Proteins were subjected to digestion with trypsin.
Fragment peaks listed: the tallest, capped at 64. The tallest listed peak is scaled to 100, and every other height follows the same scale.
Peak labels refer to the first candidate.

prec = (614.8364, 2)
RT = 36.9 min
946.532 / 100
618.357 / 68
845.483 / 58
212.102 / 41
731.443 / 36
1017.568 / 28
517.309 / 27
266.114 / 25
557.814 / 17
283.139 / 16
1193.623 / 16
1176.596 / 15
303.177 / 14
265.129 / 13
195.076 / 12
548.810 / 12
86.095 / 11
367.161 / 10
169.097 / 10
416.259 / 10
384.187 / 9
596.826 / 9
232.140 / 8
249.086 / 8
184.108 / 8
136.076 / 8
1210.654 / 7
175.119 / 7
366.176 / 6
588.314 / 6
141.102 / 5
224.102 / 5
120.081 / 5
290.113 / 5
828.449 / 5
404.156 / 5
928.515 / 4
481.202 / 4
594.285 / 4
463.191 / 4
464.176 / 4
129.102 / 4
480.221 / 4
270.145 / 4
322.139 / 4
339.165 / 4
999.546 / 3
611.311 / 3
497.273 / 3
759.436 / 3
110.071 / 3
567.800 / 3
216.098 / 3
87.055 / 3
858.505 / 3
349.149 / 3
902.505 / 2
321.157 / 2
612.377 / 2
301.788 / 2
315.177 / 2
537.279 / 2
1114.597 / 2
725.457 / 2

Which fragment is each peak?
946.532 y9 | 618.357 y6 | 845.483 y8 | 212.102 b2 | 731.443 y7 | 1017.568 y10 | 517.309 y5 | 266.114 b3-17 | 557.814 y11^2+ | 283.139 b3 | 303.177 y3 | 265.129 b3-18 | 195.076 b2-17 | 548.810 y11-18^2+ | 86.095 imm(L/I) | 367.161 b4-17 | 169.097 internal-PA | 416.259 y4 | 384.187 b4 | 232.140 y2 | 184.108 a2 | 175.119 y1 | 366.176 b4-18 | 141.102 internal-PA-28 | 828.449 y8-17 | 928.515 y9-18 | 481.202 b5-17 | 594.285 b6-17 | 480.221 b5-18 | 270.145 internal-PAT | 611.311 b6 | 497.273 internal-PATNL | 216.098 internal-TN | 87.055 a1

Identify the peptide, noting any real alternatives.
NPATNLTTLAGR [almost certain]

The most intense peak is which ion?
The m/z 946.532 peak is y9, meaning the last 9 residues (TNLTTLAGR), charge 1+.